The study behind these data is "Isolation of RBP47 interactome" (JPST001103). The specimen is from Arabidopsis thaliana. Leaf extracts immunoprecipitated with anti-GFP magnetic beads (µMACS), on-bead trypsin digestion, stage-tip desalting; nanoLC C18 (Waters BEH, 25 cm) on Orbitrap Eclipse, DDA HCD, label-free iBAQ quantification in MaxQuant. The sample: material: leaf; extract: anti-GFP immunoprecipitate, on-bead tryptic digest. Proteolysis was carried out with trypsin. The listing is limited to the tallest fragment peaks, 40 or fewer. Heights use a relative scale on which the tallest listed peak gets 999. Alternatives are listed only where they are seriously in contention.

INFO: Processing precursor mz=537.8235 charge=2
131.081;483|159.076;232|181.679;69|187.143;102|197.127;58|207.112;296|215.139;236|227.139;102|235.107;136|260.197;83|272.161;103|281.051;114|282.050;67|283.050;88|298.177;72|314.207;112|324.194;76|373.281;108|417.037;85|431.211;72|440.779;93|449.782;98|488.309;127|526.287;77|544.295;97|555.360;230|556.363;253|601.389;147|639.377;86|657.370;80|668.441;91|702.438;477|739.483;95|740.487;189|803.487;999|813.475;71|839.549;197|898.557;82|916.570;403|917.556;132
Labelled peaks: 260.197 (y2+), 373.281 (y3+), 488.309 (y4+), 601.389 (y5+), 702.438 (y6+), 803.487 (y7+), 916.570 (y8+), 159.076 (b2+), 272.161 (b3+), 898.557 (y8-H2O+), 449.782 (y8-H2O++), 131.081 (a2+), 187.143 (internal-LT-CO), 197.127 (internal-LT-H2O), 215.139 (internal-LT), 431.211 (internal-TTLD)
Proposed peptide: SALTTLDLLK
Reliability: 99%
Formula: C48H87N11O16
Monoisotopic mass: 1073.6332 Da
Intensity explained: 57%
Bond coverage: 7 of 9
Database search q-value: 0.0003
Neutral mass: 1073.632 Da
Stretches of unproven order: S1-A2, L9-K10